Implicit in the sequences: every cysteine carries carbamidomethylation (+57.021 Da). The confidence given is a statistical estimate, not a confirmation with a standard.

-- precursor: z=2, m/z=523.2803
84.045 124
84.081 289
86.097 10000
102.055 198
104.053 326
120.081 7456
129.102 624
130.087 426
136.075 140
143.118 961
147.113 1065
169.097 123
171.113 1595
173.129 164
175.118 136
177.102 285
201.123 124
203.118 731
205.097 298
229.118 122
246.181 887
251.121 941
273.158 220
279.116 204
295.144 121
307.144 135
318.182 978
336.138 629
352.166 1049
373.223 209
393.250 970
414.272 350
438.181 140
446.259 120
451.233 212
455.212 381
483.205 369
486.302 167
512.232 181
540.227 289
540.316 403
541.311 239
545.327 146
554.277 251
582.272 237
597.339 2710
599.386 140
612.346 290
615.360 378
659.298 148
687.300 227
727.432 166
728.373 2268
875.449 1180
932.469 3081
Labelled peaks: 147.11 y1 +K, 246.18 y2 +V, 393.25 y3 +F, 540.32 y4 +F, 597.34 y5 +G, 728.37 y6 +M, 875.45 y7 +F, 932.47 y8 +G, 171.11 b2 +LG, 318.18 b3 +F, 129.10 y1-18, 130.09 y1-17, 143.12 a2, 177.10 int(GF-28), 205.10 int(GF), 251.12 int(FM-28), 279.12 int(FM), 295.14 int(FF), 336.14 int(GFM), 352.17 int(GFF), 451.23 int(GFFV), 483.21 int(FMGF), 84.08 Imm-K-17, 86.10 Imm-L/I, 104.05 Imm-M, 120.08 Imm-F
What it could be:
1. LGFMGFFVK, almost certain
Modified residues: none
Precursor error: -0.6 ppm
Intensity explained: 86%
Cleavages seen: 8 of 8
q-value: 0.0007
Source protein: Dihydrolipoyllysine-residue succinyltransferase component of 2-oxoglutarate dehydrogenase complex (odhB, A0ABX6EHD8)
Protein positions: 260-268
Another precursor seems to contribute: RGVDLAVEAIVADLK (3+), giving 446.26 y4, 541.31 b5, 545.33 y5, 612.35 b6

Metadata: The specimen is from Methylocystis hydrogenophila. Experimental condition: strain: SC2; material: cells. Digestion was done with trypsin. For these measurements the instrument was Q Exactive.